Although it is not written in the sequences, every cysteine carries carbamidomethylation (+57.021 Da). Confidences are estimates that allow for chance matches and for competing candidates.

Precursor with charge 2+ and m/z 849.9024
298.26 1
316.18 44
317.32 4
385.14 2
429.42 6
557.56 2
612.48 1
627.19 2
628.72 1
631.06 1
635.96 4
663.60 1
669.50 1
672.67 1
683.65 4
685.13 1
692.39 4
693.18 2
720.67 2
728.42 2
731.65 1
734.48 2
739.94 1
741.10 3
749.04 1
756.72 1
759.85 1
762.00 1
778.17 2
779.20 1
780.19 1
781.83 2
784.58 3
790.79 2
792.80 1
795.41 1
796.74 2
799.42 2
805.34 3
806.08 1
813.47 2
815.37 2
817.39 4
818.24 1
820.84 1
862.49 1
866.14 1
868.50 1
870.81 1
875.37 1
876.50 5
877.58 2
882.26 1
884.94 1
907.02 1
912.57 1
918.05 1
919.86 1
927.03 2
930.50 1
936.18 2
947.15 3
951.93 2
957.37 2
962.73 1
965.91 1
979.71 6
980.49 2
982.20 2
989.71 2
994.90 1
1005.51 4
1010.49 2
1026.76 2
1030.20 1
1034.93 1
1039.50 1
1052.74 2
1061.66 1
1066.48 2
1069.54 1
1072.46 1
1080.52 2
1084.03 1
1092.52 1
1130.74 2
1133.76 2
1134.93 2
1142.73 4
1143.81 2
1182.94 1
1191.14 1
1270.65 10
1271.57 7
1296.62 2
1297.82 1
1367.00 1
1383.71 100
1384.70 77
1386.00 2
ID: DSTVYQERYQIPEA, very strong, 99%
Mods: none
Molecular formula: C74H111N19O27
Mass error: +0.3 ppm
Matched intensity: 67%
Bond coverage: 7 of 13
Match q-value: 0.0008
From protein: Saccharopine dehydrogenase [NADP(+), L-glutamate-forming] (lys9, O59711)
Protein positions: 224-237
Organism: Schizosaccharomyces pombe
Precursor neutral mass: 1697.790 Da
Order not fixed by the main ion series: D1-Y5, P12-A14
Assignments: b11 at 1383.71, b11 iso1 at 1384.70, y3 at 316.18, b10 at 1270.65, b10 iso1 at 1271.57, y4 at 429.42, b8 at 979.71, y7 at 876.50, b10²⁺ at 635.96, b11²⁺ at 692.39, y8 at 1005.51, b9 at 1142.73, b7-H2O at 805.34, y9 at 1133.76, b9 iso1 at 1143.81, y7 iso1 at 877.58

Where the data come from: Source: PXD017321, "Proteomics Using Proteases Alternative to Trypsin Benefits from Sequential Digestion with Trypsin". The sample was sourced from Schizosaccharomyces pombe OY26. Recorded for this sample: strain: oy26; material: whole cell lysate; extract: in-gel digest with AspN. The enzyme used for digestion was Asp-N. The peptide ions were fragmented by CID; the mass spectrometer was LTQ Orbitrap Elite. Expect fragment mass errors of up to 0.5 m/z.